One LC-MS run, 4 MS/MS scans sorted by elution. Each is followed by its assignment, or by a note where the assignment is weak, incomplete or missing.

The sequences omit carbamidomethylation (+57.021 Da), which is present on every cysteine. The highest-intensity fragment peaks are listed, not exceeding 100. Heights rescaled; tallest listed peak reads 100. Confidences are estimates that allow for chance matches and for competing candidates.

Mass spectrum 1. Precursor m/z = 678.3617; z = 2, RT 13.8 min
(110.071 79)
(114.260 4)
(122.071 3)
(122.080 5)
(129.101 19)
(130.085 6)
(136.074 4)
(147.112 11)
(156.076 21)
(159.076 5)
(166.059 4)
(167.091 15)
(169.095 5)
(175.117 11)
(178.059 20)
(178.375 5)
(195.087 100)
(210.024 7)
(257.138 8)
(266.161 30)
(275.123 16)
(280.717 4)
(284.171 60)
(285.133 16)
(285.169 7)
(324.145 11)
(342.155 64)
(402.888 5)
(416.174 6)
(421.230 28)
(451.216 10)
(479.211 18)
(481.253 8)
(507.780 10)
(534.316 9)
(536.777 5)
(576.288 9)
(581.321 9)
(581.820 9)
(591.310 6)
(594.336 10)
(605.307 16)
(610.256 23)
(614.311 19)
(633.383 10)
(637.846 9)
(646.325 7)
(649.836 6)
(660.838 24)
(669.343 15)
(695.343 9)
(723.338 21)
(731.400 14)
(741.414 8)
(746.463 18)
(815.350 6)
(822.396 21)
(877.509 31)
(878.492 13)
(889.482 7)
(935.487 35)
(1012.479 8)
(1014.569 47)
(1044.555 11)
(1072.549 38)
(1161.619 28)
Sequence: GHFHMIVIHHK
How sure: 99%
Calculated monoisotopic mass: 1354.7081 Da | Precursor error: +0.6 ppm | Organism: Homo sapiens | Neutral mass: 1354.709 Da
Assigned peaks:
- 110.071: imm H
- 129.101: y1-H2O
- 130.085: y1-NH3
- 147.112: y1
- 167.091: a2
- 195.087: b2
- 257.138: int HF-CO
- 266.161: y2-H2O
- 275.123: int HH
- 284.171: y2
- 285.133: int HF
- 324.145: b3-H2O
- 342.155: b3
- 416.174: int FHM
- 421.230: y3
- 451.216: a4
- 479.211: b4
- 507.780: y8^2+
- 534.316: y4
- 536.777: b9^2+
- 581.321: y9^2+
- 581.820: y9^2+ isotope
- 605.307: b10^2+
- 610.256: b5
- 633.383: y5
- 695.343: a6
- 723.338: b6
- 746.463: y6
- 822.396: b7
- 877.509: y7
- 935.487: b8
- 1014.569: y8
- 1044.555: a9
- 1072.549: b9
- 1161.619: y9

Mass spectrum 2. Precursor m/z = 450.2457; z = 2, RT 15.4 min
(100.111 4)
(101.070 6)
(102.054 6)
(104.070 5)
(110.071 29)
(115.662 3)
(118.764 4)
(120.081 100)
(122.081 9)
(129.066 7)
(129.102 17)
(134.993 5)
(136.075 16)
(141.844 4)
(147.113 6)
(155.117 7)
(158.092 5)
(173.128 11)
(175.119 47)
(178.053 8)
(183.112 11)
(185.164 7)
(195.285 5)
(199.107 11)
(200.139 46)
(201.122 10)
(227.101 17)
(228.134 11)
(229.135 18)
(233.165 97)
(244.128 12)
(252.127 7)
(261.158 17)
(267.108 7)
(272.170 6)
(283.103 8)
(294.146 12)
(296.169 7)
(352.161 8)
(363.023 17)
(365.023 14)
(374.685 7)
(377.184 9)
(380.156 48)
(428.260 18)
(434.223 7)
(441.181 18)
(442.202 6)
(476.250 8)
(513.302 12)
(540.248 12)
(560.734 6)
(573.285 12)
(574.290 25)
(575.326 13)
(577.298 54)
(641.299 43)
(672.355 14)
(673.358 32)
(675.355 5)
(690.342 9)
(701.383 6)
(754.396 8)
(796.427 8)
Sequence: unassigned
Neutral mass: 898.477 Da

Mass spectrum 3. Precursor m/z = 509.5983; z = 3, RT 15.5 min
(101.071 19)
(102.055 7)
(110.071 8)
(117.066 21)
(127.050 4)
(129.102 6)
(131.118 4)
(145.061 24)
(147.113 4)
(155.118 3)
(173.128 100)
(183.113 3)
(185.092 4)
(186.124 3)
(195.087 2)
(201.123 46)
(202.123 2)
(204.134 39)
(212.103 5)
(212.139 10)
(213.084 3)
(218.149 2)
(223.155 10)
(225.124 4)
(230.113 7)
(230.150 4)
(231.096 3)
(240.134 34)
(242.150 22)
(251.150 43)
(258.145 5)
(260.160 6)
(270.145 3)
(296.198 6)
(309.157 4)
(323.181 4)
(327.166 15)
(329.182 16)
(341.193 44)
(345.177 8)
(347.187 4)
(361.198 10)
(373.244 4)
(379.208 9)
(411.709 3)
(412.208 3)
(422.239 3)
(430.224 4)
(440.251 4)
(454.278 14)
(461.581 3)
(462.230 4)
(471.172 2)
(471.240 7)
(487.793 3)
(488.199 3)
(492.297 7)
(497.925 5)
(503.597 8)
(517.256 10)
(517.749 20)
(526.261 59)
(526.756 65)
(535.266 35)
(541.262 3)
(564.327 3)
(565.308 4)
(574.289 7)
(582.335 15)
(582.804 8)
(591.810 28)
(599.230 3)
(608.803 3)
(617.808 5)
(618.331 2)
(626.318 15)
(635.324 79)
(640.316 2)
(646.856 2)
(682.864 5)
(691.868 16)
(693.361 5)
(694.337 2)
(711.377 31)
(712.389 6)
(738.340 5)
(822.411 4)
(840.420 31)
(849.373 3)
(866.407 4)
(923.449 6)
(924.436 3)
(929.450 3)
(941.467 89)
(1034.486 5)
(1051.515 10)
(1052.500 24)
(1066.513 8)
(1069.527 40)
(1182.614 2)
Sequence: GSISIQTEEQIHGK
How sure: 99%
Calculated monoisotopic mass: 1525.7736 Da | Precursor error: -0.4 ppm | Organism: Homo sapiens | Neutral mass: 1525.773 Da
Assigned peaks:
- 101.071: imm Q
- 102.055: imm E
- 110.071: imm H
- 117.066: a2
- 127.050: b2-H2O
- 129.102: y1-H2O
- 145.061: b2
- 147.113: y1
- 173.128: int SI-CO
- 183.113: int SI-H2O
- 186.124: y2-H2O
- 195.087: int HG
- 201.123: int SI
- 204.134: y2
- 212.103: int QT-H2O
- 223.155: int IH-CO
- 230.113: int QT
- 230.150: a3
- 231.096: int TE
- 240.134: b3-H2O
- 242.150: int IQ
- 251.150: int IH
- 258.145: b3
- 323.181: y3-H2O
- 327.166: b4-H2O
- 329.182: int SIQ
- 341.193: y3
- 345.177: b4
- 347.187: y6-H2O^2+
- 379.208: int QIH
- 411.709: y7-H2O^2+
- 440.251: b5-H2O
- 454.278: y4
- 461.581: y12^3+
- 462.230: y8-H2O^2+
- 471.240: y8^2+
- 488.199: int QTEE
- 503.597: p-H2O^3+
- 526.261: y9-H2O^2+
- 526.756: y9-NH3^2+
- 535.266: y9^2+
- 565.308: y5-NH3
- 582.335: y5
- 582.804: y10-H2O^2+
- 591.810: y10^2+
- 626.318: y11-H2O^2+
- 635.324: y11^2+
- 682.864: y12-H2O^2+
- 691.868: y12^2+
- 693.361: y6-H2O
- 711.377: y6
- 822.411: y7-H2O
- 840.420: y7
- 923.449: y8-H2O
- 924.436: y8-NH3
- 941.467: y8
- 1051.515: y9-H2O
- 1052.500: y9-NH3
- 1069.527: y9
- 1182.614: y10

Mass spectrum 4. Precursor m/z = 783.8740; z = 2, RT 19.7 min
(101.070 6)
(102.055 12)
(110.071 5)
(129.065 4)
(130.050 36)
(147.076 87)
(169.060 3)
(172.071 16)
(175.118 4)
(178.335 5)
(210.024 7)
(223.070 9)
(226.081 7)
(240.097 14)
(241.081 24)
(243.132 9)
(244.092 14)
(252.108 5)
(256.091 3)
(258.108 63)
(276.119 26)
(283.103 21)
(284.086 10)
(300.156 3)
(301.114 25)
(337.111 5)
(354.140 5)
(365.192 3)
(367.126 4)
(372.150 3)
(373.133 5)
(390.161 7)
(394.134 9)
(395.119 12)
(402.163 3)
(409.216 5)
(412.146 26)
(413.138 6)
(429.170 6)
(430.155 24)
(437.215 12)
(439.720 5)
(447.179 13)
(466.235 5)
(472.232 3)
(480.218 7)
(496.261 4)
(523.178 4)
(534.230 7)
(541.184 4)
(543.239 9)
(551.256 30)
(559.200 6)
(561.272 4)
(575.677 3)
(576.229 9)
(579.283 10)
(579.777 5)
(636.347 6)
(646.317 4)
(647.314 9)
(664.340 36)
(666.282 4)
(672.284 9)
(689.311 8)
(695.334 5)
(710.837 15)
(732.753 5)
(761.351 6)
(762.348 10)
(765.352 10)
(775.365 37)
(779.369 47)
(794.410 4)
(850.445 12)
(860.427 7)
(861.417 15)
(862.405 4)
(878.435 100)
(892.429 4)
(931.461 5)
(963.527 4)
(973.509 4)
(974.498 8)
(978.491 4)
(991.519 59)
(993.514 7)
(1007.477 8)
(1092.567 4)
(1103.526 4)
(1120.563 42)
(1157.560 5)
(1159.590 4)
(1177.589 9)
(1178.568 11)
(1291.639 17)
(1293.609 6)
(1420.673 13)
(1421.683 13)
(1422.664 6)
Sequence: unassigned
Neutral mass: 1565.733 Da

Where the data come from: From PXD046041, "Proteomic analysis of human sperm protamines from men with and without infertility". The biological material was derived from Homo sapiens. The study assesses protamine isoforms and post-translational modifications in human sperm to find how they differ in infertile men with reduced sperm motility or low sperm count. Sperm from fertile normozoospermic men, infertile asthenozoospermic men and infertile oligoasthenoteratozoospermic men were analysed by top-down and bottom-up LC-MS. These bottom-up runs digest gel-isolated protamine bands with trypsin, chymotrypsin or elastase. The protease here was trypsin. MS used: Orbitrap Fusion Lumos.